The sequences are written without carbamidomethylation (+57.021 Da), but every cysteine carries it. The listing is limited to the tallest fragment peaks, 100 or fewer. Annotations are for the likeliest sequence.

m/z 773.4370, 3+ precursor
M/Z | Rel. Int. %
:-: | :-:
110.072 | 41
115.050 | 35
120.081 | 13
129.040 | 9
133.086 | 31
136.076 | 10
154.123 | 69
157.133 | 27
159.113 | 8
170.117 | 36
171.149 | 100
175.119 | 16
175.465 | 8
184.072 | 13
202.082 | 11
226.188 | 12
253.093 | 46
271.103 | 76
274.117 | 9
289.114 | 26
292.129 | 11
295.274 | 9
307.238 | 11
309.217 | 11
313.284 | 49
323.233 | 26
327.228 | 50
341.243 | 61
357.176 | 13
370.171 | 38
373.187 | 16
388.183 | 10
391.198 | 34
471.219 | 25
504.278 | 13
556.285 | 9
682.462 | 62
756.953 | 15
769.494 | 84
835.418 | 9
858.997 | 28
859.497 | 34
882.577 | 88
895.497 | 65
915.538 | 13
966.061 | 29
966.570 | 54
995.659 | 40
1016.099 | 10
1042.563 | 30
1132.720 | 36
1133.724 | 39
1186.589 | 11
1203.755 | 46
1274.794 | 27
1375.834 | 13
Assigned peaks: 110.072 imm. H; 115.050 b1; 120.081 imm. F; 175.119 y1; 184.072 b2-18; 202.082 b2; 271.103 b3-18; 289.114 b3; 370.171 b4-18; 388.183 b4; 471.219 b5-18; 682.462 y6; 756.953 y14(2+); 769.494 y7; 858.997 y16(2+); 859.497 y16(2+) iso1; 882.577 y8; 915.538 y17(2+); 966.061 y18(2+); 966.570 y18(2+) iso1; 995.659 y9; 1132.720 y10; 1133.724 y10 iso1; 1186.589 b12; 1203.755 y11; 1274.794 y12; 1375.834 y13
Peptide call: [+43.0058]-ASSVTLGFHTAAHLLSPLALLR
Probability correct: 0.90
Other contenders: none found
Molecular formula: C105H172N30O29
Cleavages seen: 16 of 21
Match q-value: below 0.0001
From protein: Major facilitator superfamily domain-containing protein 10 (Mfsd10, Q9D2V8)
Protein's organism: Mus musculus

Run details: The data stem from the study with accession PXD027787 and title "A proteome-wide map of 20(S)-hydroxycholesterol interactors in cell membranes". Sampled organism(s): Mus musculus. A biotinylated, photoreactive chemoproteomics probe mimicking the osteogenic oxysterol 20(S)-hydroxycholesterol was used to map its protein interactors in membranes of living mouse fibroblasts. Probe pulldowns with competition by 20(S)-hydroxycholesterol and related sterols were quantified by TMT multiplexing or label-free analysis. Conditions of this sample: strain: NIH3T3; material: cell lysate; extract: biotinylated 20(S)-hydroxycholesterol probe pulldown. For digestion, trypsin was used. Precursors were fragmented using HCD.